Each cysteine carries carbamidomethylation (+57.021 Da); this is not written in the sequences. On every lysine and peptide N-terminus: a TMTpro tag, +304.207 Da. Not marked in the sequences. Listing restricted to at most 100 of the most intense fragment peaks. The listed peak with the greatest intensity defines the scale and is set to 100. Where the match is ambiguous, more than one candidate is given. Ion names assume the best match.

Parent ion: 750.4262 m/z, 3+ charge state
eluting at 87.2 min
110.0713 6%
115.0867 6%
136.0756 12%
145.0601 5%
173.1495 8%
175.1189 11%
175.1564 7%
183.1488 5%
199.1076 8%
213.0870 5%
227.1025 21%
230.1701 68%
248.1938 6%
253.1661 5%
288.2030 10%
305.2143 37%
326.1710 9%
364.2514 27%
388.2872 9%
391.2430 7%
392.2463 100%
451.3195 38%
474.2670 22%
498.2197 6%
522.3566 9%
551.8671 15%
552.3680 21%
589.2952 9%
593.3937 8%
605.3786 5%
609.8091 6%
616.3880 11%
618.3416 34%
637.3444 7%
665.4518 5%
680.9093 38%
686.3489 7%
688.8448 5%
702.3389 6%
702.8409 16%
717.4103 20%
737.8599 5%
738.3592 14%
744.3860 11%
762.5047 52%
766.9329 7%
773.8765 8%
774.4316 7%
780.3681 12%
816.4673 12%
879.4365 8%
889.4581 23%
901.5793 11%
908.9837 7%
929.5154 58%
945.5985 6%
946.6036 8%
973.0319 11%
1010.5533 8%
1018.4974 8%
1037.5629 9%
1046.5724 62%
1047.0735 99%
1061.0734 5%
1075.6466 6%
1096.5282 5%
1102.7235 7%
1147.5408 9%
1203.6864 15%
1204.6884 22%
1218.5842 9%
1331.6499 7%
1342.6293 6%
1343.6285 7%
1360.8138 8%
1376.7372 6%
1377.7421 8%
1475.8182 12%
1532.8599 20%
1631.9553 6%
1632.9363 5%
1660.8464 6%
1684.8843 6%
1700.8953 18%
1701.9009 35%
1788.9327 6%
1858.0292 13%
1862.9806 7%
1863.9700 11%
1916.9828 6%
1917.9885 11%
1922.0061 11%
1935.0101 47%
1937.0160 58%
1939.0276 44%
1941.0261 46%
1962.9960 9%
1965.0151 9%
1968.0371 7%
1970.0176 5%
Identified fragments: 451.3195 -> y(1), 552.3680 -> y(2), 665.4518 -> y(3), 762.5047 -> y(4), 1102.7235 -> y(7), 551.8671 -> y(7)(2+), 616.3880 -> y(8)(2+), 1360.8138 -> y(9), 680.9093 -> y(9)(2+), 1532.8599 -> y(11), 766.9329 -> y(11)(2+), 816.4673 -> y(12)(2+), 1858.0292 -> y(14), 929.5154 -> y(14)(2+), 392.2463 -> b(1), 618.3416 -> b(3), 717.4103 -> b(4), 774.4316 -> b(5), 889.4581 -> b(6), 1018.4974 -> b(7), 1147.5408 -> b(8), 1218.5842 -> b(9), 744.3860 -> b(11)(2+), 901.5793 -> y(5)-NH3, 364.2514 -> a(1), 326.1710 -> internal PEV, 498.2197 -> internal PEVGD, 305.2143 -> tag ion
Assignment: SPEVGDEEALRPLTK, 99%
Mods: only the fixed ones
Formula: C86[13C]14H167N21[15N]4O32
Theoretical neutral mass: 2248.2560 Da
Precursor error: +0.3 ppm
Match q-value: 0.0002
Taxon: Homo sapiens
Neutral mass: 2248.257 Da
Order not shown by the fragments: P2-E3, L10-R11

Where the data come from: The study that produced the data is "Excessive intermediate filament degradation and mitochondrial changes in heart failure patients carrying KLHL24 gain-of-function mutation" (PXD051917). Source species: Homo sapiens. The protein sample was treated with trypsin for digestion. The peptide ions were fragmented by HCD; the mass spectrometer was Orbitrap Exploris 480.